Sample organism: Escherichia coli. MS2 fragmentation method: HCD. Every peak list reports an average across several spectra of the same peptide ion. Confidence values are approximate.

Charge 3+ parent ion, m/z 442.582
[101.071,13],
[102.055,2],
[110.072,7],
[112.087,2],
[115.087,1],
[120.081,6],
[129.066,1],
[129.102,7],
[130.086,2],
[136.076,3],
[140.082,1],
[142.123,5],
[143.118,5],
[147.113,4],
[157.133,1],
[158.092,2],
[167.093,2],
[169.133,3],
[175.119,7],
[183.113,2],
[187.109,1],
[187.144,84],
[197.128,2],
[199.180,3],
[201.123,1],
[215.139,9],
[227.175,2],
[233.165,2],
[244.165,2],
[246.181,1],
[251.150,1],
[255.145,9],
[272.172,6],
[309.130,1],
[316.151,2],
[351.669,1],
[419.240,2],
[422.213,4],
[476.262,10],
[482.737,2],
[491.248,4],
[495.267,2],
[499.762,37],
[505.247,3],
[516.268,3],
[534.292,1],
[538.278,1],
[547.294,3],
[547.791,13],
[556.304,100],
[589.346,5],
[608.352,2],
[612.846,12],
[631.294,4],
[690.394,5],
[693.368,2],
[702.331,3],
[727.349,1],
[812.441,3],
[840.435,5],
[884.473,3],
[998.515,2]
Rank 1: TILNH(+57.02)TLGFPR
Confidence in the match: 0.80
Competing matches: TIINH(+57.02)TLGFPR 0.15
Fragment annotation for the first candidate:
m/z 110.072: immonium H
m/z 112.087: immonium R-NH3
m/z 120.081: immonium F
m/z 158.092: y1-NH3
m/z 175.119: y1
m/z 187.144: a2
m/z 197.128: b2-H2O
m/z 199.180: internal IL-CO
m/z 215.139: b2
m/z 227.175: internal IL
m/z 255.145: y2-NH3
m/z 272.172: y2
m/z 309.130: internal NH(+57.02)
m/z 419.240: y3
m/z 422.213: internal LNH(+57.02)
m/z 476.262: y4
m/z 491.248: y8-NH3^2+
m/z 499.762: y8^2+
m/z 547.294: y9-H2O^2+
m/z 547.791: y9-NH3^2+
m/z 556.304: y9^2+
m/z 589.346: y5
m/z 612.846: y10^2+
m/z 690.394: y6
m/z 884.473: y7
m/z 998.515: y8